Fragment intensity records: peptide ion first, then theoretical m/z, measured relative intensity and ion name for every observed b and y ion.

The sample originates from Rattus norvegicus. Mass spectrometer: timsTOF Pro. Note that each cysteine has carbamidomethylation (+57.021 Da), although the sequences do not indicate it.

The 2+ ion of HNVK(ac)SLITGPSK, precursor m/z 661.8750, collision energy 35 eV
252.109/443 = b2;331.198/403 = y3;351.178/307 = b3;388.219/682 = y4;
489.267/1000 = y5;521.283/602 = b4;602.351/352 = y6;608.315/597 = b5;
715.435/381 = y7;721.399/398 = b6;802.467/420 = y8;834.483/534 = b7;
935.531/352 = b8;972.572/369 = y9;992.552/335 = b9;1071.641/267 = y10;
1176.637/398 = b11;1185.684/318 = y11

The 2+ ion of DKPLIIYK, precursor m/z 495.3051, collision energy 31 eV
244.129/138 = b2;310.176/373 = y2;341.182/188 = b3;423.260/659 = y3;
454.266/203 = b4;536.344/185 = y4;567.350/170 = b5;649.428/72 = y5;
680.434/326 = b6;746.481/1000 = y6;843.497/141 = b7

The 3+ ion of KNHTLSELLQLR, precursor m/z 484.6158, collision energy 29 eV
288.203/1000 = y2;380.204/590 = b3;416.262/641 = y3;462.251/709 = b8++;
481.252/333 = b4;529.346/504 = y4;594.336/282 = b5;605.351/974 = y10++;
639.364/667 = b11++;642.430/624 = y5;771.472/590 = y6;810.410/564 = b7;
858.504/872 = y7;923.495/299 = b8;971.588/470 = y8